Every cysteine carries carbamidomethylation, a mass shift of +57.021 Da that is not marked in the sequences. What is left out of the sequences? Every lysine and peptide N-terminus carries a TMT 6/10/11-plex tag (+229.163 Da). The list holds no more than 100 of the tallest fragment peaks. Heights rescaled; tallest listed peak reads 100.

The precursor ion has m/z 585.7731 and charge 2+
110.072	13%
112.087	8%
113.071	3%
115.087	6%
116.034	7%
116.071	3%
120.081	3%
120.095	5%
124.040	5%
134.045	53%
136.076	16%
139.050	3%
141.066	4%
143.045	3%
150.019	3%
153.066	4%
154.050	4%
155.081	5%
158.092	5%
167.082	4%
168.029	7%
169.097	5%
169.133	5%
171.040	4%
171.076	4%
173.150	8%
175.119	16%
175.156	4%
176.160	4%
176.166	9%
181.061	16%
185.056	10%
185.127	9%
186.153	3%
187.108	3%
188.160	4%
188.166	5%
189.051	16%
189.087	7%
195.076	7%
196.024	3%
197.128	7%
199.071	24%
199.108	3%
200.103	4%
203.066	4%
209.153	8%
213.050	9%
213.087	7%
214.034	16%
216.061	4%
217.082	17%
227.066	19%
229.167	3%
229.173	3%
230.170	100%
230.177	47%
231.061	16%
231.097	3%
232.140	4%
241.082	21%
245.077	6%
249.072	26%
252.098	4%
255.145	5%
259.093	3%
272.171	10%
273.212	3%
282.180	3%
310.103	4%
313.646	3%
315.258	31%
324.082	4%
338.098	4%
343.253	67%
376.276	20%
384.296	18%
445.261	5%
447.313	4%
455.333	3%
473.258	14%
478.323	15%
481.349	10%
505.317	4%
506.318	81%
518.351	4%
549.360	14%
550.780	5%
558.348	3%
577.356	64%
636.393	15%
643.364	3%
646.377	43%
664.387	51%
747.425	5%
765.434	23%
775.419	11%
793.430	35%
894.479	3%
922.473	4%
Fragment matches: 134.05 -> y1, 249.07 -> y2, 343.25 -> b1, 506.32 -> b2, 577.36 -> b3, 664.39 -> b4, 793.43 -> b5, 922.47 -> b6, 116.03 -> y1-H2O, 231.06 -> y2-H2O, 646.38 -> b4-H2O, 775.42 -> b5-H2O, 315.26 -> a1, 478.32 -> a2, 549.36 -> a3, 636.39 -> a4, 765.43 -> a5, 894.48 -> a6, 189.09 -> int SE-CO, 199.07 -> int SE-H2O, 217.08 -> int SE, 227.07 -> int ED-H2O, 231.10 -> int EE-CO, 241.08 -> int EE-H2O, 245.08 -> int ED, 259.09 -> int EE, 136.08 -> imm Y, 230.17 -> cleaved tag
Suggested sequence: IYASEEDD
Confidence in the match: 0.99
Mods: only the fixed ones; Chemical formula: C47[13C]4H76N9[15N]O21; Calculated mass: 1169.5291 Da; Error: +2.2 ppm; Intensity explained: 62%; Bonds covered: 7 of 7; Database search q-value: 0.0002; Observed mass: 1169.532 Da; Stretches of unproven order: none

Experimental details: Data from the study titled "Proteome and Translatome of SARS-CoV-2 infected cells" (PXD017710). The biological source of the sample is Homo sapiens. Recorded for this sample: run type: fraction series; material: cells; fraction: 1. Digestion enzyme: trypsin. Acquired on Q Exactive HF with HCD.